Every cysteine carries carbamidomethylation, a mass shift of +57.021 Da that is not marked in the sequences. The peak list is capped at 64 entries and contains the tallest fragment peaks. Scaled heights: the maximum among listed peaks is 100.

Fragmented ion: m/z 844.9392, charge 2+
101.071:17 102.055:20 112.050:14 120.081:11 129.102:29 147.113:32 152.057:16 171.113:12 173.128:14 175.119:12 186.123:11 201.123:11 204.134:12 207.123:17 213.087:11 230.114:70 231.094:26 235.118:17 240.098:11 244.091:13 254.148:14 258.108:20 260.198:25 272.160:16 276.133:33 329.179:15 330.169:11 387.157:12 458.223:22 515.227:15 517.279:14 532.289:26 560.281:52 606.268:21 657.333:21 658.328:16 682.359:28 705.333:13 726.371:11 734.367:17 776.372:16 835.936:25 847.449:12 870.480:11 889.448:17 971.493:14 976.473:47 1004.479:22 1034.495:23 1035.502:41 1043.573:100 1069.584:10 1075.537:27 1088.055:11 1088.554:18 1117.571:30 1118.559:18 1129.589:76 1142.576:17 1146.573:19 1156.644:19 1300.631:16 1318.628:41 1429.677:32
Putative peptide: LTQDILDLAVANNCK as its M+1 isotope
Confidence: 85%
Next best: other [15%]
Chemical formula: C71H122N20O25S
Theoretical neutral mass: 1686.8611 Da
Matched intensity: 17%
Observed mass: 1687.864 Da (M+1 peak)
Marked peaks: {"101.071": "imm. Q", "129.102": "y1-H2O", "147.113": "y1", "458.223": "b4", "606.268": "y5", "705.333": "y6", "776.372": "y7", "835.936": "parent-NH3++", "889.448": "y8", "1004.479": "y9", "1117.571": "y10"}
Probably co-isolated: [Gln->pyro-Glu]-QLTPHPWDALSAELK (2+), giving y2 260.198, b5 560.281, b6 657.333, y10 1129.589, b12 1300.631, b13 1429.677

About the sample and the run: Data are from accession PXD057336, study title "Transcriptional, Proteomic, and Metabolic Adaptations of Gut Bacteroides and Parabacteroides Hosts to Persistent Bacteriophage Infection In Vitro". Protein cleavage by trypsin. How were the spectra acquired? On Orbitrap Exploris 480, using HCD.